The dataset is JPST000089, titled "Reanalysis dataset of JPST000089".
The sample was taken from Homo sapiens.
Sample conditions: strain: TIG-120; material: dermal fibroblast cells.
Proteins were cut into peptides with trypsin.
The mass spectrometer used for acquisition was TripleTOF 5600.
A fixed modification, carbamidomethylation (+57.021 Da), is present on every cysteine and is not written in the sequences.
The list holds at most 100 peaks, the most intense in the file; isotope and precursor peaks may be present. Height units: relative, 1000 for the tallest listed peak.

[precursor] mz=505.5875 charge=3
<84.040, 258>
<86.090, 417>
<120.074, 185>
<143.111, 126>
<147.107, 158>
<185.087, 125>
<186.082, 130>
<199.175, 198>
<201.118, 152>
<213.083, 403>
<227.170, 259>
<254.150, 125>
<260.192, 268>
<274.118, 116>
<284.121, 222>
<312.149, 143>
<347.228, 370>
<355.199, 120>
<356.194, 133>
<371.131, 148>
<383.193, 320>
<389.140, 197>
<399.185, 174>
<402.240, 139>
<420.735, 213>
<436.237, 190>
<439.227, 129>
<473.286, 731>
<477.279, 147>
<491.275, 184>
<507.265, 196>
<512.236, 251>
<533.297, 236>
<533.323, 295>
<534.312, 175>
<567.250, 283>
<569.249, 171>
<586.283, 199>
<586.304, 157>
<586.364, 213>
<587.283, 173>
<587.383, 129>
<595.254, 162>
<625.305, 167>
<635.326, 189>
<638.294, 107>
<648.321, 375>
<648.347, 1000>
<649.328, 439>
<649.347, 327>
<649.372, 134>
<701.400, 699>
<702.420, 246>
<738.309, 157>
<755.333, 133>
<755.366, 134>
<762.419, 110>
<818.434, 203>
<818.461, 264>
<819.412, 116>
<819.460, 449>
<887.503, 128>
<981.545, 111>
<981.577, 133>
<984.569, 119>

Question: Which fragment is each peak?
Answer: 260.192 = y2, 284.121 = b3, 347.228 = y3, 383.193 = b4, 512.236 = b5, 533.297 = y4, 569.249 = b6, 648.347 = y5, 649.347 = y5 isotope, 818.434 = y7

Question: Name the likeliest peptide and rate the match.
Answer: APDVEGQGLDWSLK
Confidence in the match: secure
Other possibilities: none in contention

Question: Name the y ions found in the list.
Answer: y2, y3, y4, y5 and y7.

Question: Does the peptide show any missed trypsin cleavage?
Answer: No.